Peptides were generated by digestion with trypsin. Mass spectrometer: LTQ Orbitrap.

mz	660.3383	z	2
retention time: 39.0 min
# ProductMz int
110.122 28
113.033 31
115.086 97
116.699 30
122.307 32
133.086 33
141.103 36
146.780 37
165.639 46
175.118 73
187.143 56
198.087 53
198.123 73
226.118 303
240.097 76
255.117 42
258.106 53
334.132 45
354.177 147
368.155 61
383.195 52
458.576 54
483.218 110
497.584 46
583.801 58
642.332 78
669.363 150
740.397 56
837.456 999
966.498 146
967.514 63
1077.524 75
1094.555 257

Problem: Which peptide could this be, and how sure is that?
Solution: PQQEPAPSNPVR
Confidence in the match: 0.99

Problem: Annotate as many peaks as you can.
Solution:
| m/z | ion |
|---|---|
| 175.118 | y(1) |
| 198.123 | a(2) |
| 226.118 | b(2) |
| 240.097 | internal QE-H2O |
| 258.106 | internal QE |
| 354.177 | b(3) |
| 483.218 | b(4) |
| 669.363 | y(6) |
| 740.397 | y(7) |
| 837.456 | y(8) |
| 966.498 | y(9) |
| 1077.524 | y(10)-NH3 |
| 1094.555 | y(10) |

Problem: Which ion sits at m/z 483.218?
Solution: m/z 483.218 corresponds to b(4), i.e. the first 4 residues (PQQE), charge 1+.

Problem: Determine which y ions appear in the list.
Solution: y1, y6, y7, y8, y9 and y10.